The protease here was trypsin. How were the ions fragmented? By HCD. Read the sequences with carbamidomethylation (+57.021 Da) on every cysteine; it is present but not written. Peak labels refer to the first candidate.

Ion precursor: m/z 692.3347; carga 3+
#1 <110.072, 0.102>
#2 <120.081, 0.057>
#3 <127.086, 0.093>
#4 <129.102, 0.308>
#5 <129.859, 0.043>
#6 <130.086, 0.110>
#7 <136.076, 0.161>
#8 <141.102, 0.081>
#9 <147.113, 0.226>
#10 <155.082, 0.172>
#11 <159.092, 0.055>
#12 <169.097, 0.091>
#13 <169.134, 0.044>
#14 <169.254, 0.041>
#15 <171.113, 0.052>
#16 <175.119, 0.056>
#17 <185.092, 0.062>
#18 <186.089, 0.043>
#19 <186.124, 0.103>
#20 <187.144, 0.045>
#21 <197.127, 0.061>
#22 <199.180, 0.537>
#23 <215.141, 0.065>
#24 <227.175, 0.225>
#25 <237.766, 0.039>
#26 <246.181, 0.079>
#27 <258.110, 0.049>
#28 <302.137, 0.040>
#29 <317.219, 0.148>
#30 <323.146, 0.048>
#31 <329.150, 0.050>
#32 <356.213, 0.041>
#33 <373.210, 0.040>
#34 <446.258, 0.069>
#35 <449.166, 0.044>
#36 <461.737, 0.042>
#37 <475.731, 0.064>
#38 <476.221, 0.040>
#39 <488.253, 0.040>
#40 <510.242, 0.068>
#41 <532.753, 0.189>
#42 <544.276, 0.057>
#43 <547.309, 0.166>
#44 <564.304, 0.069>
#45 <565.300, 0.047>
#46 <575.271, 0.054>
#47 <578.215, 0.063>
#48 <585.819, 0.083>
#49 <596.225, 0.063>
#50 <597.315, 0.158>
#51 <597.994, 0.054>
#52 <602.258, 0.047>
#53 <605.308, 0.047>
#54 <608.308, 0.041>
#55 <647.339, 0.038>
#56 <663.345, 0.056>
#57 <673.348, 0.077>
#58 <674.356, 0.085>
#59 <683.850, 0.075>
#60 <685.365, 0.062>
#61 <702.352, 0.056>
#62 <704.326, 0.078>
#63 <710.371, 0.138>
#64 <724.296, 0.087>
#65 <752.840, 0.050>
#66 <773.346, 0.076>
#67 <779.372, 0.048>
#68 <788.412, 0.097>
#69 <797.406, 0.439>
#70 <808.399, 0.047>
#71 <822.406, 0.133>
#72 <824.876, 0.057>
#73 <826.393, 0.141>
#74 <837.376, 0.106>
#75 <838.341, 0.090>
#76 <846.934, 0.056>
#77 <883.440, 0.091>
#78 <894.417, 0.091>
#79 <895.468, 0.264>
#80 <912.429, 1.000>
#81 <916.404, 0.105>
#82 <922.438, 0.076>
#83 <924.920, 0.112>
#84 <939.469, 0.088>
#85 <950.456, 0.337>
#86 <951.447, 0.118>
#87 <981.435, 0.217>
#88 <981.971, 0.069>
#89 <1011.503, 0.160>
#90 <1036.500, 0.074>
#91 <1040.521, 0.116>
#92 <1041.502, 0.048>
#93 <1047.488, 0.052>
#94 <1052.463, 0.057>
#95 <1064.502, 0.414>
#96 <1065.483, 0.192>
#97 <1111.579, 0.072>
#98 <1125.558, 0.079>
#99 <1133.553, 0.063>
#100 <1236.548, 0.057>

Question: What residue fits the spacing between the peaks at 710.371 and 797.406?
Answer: For a gap of 87.035, the match is serine (S), with residue mass 87.032.

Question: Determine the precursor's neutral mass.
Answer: 2073.982 Da, obtained as 3 × (m/z − 1.00728).

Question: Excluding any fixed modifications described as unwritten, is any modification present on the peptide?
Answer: None to report.

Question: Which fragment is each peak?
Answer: 110.072: H immonium, 129.102: y1-18, 130.086: y1-17, 136.076: Y immonium, 147.113: y1, 171.113: AV internal, 199.180: a2, 227.175: b2, 246.181: y2, 258.110: EQ internal, 317.219: y3, 356.213: b3, 446.258: y4, 475.731: b8(2+), 532.753: b9(2+), 547.309: y5, 710.371: y6, 797.406: y7, 822.406: b7, 824.876: y14(2+), 894.417: y8-18, 912.429: y8, 916.404: y16-17(2+), 924.920: y16(2+), 950.456: b8, 1011.503: y9, 1036.500: a9, 1064.502: b9

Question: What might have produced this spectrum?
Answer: LLEAHEEQNVDSYTEAVK, confident, 99%

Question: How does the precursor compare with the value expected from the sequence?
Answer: Referenced to the computed m/z of 692.3358, the error is -1.5 ppm.

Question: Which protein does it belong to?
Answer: Alpha-soluble NSF attachment protein (Napa, Q9DB05, Mus musculus), residues 247 to 264.

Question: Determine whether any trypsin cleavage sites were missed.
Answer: Count: 0.